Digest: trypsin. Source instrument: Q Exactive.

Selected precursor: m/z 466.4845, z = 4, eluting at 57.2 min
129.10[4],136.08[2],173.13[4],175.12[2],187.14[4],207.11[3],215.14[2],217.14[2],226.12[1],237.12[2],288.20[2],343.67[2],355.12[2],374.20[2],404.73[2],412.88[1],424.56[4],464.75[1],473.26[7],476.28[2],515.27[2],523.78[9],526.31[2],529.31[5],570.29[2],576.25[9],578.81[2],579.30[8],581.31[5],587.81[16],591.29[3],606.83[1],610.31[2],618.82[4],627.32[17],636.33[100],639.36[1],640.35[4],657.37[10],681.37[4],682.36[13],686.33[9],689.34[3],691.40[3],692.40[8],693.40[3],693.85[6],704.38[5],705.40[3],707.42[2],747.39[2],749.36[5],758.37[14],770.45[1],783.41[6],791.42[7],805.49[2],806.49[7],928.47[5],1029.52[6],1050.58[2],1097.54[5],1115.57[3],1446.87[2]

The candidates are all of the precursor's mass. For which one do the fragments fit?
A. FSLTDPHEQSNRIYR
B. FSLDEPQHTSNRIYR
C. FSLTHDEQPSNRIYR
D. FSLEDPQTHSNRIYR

D, namely FSLEDPQTHSNRIYR.

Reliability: confident, 99%
Interpreted peaks: imm(Y) = 136.08, y1 = 175.12, a2 = 207.11, int. PQ = 226.12, y6++ = 404.73, y10+++ = 424.56, y7-NH3++ = 464.75, y7++ = 473.26, y8-NH3++ = 515.27, y8++ = 523.78, y9-H2O++ = 578.81, y9-NH3++ = 579.30, y9++ = 587.81, y10-H2O++ = 627.32, y10++ = 636.33, y11++ = 693.85, y5-NH3 = 704.38, y12-H2O++ = 749.36, y12++ = 758.37, y6-NH3 = 791.42, y7-NH3 = 928.47, y8-NH3 = 1029.52